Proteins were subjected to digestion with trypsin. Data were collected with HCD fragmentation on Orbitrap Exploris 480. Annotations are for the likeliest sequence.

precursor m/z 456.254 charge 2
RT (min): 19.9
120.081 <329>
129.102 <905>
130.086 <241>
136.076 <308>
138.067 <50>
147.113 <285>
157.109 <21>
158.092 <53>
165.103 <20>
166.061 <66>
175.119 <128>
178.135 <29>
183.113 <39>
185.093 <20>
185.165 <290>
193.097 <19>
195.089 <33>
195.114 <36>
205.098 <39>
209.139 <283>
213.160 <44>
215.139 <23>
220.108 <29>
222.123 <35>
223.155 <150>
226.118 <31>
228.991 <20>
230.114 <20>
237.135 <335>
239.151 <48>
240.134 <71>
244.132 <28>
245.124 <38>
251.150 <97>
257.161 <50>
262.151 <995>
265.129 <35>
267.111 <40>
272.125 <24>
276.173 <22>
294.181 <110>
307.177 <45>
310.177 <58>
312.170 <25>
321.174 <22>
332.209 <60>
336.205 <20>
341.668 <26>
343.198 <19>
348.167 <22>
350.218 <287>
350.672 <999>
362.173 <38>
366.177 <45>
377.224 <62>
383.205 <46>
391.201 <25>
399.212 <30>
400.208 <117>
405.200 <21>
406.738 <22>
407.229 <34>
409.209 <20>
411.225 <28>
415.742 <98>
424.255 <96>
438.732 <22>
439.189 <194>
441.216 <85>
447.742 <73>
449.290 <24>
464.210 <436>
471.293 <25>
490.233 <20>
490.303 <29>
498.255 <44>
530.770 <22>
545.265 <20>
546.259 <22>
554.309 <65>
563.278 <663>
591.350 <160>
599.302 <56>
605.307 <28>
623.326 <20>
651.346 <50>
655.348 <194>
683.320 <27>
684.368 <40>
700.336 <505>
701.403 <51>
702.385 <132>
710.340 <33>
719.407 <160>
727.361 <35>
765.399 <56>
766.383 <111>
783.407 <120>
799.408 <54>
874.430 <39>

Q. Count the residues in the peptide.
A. It has 7 residues.

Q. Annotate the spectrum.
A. 147.11: y1 +K | 294.18: y2 +F | 441.22: y3 +M(+15.99) | 655.35: y5 +TL | 783.41: y6 +Q | 257.16: b2 +KQ | 471.29: b4 +TL | 765.40: b6 +M(+15.99)F | 383.21: b6(2+) | 129.10: y1-H2O | 130.09: y1-NH3 | 276.17: y2-H2O | 490.30: y4-CH4SO | 591.35: y5-CH4SO | 719.41: y6-CH4SO | 766.38: y6-NH3 | 239.15: b2-H2O | 240.13: b2-NH3 | 701.40: b6-CH4SO | 424.26: precursor-CH4SO(2+) | 447.74: precursor-NH3(2+) | 120.08: Imm-F

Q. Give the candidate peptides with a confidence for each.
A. KQTLM(+15.99)FK [99%]

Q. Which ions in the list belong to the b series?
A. b2, b4 and b6.

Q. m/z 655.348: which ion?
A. Ion y5 is the peak at m/z 655.348: the last 5 residues (TLMFK), charge 1+.

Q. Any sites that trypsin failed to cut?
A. n = 1; after K1.